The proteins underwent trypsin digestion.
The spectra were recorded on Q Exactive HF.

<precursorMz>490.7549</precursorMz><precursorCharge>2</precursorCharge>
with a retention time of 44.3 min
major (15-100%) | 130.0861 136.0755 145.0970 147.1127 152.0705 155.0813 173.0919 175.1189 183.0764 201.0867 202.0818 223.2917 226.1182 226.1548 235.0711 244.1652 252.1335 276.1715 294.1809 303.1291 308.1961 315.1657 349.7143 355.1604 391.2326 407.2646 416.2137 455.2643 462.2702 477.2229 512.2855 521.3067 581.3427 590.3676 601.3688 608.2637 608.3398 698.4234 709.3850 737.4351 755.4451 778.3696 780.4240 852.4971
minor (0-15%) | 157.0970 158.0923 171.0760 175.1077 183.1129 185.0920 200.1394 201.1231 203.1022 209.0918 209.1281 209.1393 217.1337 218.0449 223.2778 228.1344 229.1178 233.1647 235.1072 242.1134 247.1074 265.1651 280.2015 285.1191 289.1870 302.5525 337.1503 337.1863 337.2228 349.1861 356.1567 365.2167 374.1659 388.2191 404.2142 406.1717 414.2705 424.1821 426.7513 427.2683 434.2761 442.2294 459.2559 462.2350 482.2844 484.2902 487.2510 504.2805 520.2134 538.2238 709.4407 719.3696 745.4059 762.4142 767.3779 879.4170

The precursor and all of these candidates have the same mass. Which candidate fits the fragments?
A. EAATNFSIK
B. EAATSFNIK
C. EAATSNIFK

(C)
Totals of matched b and y ions: 5 for A, 6 for B and 8 for C.

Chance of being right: 99%
Annotation:
- 130.09: y1-NH3
- 147.11: y1
- 173.09: a2
- 183.08: b2-H2O
- 201.09: b2
- 276.17: y2-H2O
- 285.12: internal TSN-H2O
- 294.18: y2
- 303.13: internal TSN
- 315.17: internal SNI
- 355.16: b4-H2O
- 374.17: internal ATSN
- 407.26: y3
- 416.21: internal TSNI
- 462.24: internal SNIF
- 504.28: y4-NH3
- 521.31: y4
- 608.34: y5
- 709.39: y6
- 762.41: y7-H2O
- 780.42: y7
Further peaks fit a co-eluting peptide: KPGPPIFPK, 2+, precursor 490.80. Ions: b2 226.15, y2 244.17, y3 391.23, b6 590.37, y5 601.37, y6 698.42, b7 737.44, y7 755.45, y8 852.50